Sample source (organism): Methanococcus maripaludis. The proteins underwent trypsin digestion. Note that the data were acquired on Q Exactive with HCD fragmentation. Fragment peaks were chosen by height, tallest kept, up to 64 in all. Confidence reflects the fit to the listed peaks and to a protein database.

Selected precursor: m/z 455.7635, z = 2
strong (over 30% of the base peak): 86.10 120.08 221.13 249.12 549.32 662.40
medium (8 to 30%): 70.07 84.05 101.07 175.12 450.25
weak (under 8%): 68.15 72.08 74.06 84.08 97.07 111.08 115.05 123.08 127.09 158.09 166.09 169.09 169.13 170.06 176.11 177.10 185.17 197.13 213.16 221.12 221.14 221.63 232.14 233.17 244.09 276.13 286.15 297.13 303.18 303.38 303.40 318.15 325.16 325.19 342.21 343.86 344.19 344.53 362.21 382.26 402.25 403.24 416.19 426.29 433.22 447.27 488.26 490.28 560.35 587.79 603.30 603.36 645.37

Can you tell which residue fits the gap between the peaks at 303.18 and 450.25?
Observed 147.07, residue mass 147.07, matched to phenylalanine (F).

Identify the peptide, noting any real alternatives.
TFLVFQR
Est. probability: 99%

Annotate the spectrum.
a2 = 221.13, y5 = 662.40, y4 = 549.32, imm. L/I = 86.10, imm. F = 120.08, b2 = 249.12, y3 = 450.25, y1 = 175.12, imm. Q = 101.07, imm. Q-NH3 = 84.05, a1 = 74.06, y3-NH3 = 433.22, imm. V = 72.08, y2-NH3 = 286.15, internal LV-CO = 185.17, internal FQ = 276.13, b3 = 362.21, y2 = 303.18, internal LV = 213.16, y5-NH3 = 645.37, y1-NH3 = 158.09

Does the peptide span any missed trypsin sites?
There are none.

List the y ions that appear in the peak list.
y1, y2, y3, y4 and y5.

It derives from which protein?
Uncharacterized protein (HNP96_001890, A0A2L1C9C2), residues 79 to 85.

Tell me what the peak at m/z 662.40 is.
Ion: y5. m/z: 662.40. Corresponds to the last 5 residues (LVFQR), charge 1+.